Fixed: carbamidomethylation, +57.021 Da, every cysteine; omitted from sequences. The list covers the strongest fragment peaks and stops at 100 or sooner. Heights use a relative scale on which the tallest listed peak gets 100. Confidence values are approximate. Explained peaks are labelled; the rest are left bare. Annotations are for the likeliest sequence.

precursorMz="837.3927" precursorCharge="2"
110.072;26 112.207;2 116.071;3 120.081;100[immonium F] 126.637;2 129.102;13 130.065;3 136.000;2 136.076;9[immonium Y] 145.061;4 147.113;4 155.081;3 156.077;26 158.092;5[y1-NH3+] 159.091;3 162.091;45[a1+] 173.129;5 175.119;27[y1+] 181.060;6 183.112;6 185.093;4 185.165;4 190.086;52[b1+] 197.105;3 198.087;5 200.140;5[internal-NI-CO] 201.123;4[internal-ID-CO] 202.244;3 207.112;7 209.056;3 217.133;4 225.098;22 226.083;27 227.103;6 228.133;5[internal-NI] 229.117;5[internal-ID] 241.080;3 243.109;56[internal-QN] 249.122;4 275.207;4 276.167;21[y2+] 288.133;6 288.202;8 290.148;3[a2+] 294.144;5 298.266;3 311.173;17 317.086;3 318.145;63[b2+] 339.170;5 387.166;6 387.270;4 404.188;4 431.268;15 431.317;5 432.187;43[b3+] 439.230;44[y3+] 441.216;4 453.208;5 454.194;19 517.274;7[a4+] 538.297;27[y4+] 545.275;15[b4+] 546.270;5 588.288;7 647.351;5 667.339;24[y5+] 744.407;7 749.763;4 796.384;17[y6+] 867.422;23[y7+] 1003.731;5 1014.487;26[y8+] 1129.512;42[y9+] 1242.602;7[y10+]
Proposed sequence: (ac)-FQNIDFAEEVYTR
Match probability: 99%
Alternative assignments: none
Modified residues: acetylation on the N-terminus
Calculated monoisotopic mass: 1672.7733 Da
Precursor error: -1.5 ppm
Intensity explained: 66%
Backbone bonds with an ion: 12 of 12
Precursor neutral mass: 1672.771 Da

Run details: Material from Homo sapiens was analysed. For digestion, trypsin was used. Note that fragmentation was by HCD.